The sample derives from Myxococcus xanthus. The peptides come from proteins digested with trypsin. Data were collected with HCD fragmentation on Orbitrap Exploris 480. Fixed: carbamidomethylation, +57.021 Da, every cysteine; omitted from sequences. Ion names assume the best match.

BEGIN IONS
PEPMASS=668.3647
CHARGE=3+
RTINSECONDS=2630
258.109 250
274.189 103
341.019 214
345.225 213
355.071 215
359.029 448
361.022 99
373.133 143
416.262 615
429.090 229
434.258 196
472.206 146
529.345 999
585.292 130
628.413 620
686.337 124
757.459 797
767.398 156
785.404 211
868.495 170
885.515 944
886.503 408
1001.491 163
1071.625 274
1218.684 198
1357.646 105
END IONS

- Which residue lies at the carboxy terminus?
  That is arginine (R).

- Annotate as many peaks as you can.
  y5 (529.345) | y8 (885.515) | y7 (757.459) | y6 (628.413) | y4 (416.262) | y10 (1071.625) | internal QE (258.109) | y3 (345.225) | b8 (785.404) | y11 (1218.684) | y8-H2O 2+ (434.258) | y8-NH3 (868.495) | b10-H2O (1001.491) | b8-H2O (767.398) | b5 (472.206) | internal DAGE (373.133) | b6 (585.292) | b7 (686.337) | y2 (274.189)

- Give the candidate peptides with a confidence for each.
  VDAGEITVFSVQEVLAAVR (confidence 0.99)

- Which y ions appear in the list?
  y2, y3, y4, y5, y6, y7, y8, y10 and y11.

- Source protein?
  DNA gyrase subunit B (gyrB, Q1DFM8), residues 720 to 738.